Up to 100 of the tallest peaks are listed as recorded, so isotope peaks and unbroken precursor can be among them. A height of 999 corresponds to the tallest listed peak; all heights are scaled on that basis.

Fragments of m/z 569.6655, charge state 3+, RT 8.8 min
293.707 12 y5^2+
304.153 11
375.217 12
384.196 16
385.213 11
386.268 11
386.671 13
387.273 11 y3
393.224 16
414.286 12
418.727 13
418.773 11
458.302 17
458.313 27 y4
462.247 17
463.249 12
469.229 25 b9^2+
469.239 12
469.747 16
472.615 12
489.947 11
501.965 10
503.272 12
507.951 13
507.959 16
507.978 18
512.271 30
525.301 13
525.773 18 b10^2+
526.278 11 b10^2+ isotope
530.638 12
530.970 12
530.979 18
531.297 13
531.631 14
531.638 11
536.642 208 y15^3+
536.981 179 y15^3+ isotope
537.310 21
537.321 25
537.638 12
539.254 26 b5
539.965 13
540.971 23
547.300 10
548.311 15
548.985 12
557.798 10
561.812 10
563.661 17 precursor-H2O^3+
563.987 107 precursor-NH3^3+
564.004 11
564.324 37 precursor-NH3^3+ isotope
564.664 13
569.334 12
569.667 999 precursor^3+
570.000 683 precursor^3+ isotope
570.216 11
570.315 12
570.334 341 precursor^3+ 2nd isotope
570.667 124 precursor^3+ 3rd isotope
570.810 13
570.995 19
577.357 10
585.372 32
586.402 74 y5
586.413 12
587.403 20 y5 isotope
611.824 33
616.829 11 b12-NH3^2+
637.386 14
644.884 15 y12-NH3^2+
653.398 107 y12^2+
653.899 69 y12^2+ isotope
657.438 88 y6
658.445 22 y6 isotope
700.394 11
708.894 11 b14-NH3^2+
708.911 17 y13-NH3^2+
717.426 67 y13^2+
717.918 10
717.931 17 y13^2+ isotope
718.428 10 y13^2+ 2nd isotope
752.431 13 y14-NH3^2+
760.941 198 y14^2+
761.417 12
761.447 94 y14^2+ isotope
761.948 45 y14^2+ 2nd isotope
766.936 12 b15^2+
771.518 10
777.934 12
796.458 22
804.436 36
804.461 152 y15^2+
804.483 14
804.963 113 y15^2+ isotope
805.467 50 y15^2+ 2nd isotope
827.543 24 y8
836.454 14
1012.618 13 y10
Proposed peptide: VSSQHRGQGIAKALVR
Confidence in the match: near certain, 99%
Competing matches: none close
PTMs: none; Elemental formula: C72H127N27O21; Error: +2.7 ppm; Share of listed intensity explained: 82%; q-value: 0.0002; Measured neutral mass: 1705.975 Da

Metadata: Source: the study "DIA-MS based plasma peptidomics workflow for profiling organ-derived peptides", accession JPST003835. Sample: Mus musculus. Recorded for this sample: material: liver; extract: endogenous peptide extract. The peptides under study were measured in the absence of a protease digestion step. The instrument in this experiment was timsTOF HT.